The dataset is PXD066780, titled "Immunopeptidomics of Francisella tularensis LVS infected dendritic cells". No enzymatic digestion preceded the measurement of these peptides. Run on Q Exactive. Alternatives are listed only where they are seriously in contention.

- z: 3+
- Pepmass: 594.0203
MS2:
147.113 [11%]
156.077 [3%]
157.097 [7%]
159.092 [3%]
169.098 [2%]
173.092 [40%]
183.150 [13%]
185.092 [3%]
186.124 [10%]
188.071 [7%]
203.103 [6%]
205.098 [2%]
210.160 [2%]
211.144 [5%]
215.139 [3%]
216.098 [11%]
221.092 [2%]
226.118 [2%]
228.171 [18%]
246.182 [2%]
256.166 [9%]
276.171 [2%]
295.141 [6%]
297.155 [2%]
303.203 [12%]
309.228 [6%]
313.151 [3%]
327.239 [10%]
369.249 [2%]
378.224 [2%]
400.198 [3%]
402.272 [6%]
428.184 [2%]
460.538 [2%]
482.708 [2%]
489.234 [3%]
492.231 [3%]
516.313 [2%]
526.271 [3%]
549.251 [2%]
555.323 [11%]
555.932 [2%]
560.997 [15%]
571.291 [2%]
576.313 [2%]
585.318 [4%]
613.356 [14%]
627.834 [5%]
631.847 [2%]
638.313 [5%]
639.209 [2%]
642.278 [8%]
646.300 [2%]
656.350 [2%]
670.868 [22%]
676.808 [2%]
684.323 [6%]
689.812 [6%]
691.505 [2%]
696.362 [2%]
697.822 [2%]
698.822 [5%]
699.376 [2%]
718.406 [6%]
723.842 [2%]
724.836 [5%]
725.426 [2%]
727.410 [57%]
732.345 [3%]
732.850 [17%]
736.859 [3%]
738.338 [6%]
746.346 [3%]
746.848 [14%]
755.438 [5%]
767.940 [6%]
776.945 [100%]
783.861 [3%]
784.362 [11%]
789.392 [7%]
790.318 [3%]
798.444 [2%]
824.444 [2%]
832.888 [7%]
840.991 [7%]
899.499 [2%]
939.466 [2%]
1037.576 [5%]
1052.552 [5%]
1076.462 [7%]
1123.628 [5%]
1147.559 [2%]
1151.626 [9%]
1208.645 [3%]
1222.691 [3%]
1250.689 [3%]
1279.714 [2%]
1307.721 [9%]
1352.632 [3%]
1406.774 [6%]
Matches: {"VKVLDAVRGSPAANVGVK": "very strong"}
Precursor error: +1.3 ppm
Explained intensity: 49%
Organism: Bos taurus
Measured neutral mass: 1779.039 Da
Residues the ladder does not order: A6-R8, G9-S10, P11-A13
Labelled peaks: {"y1": 147.113, "y2": 246.182, "y3": 303.203, "y4": 402.272, "y5": 516.313, "y8": 755.438, "y8^2": 378.224, "y10": 899.499, "y13^2": 613.356, "y14^2": 670.868, "y15^2": 727.410, "y16^2": 776.945, "y17^2": 840.991, "y17^3": 560.997, "b2": 228.171, "b3": 327.239, "b16^2": 767.940, "y11-18": 1037.576, "y15-18^2": 718.406, "b2-18": 210.160, "b2-17": 211.144, "b3-18": 309.228, "int(VG)": 157.097, "int(PA)": 169.098, "int(SP)": 185.092, "int(VGV)": 256.166, "int(GSPA)": 313.151}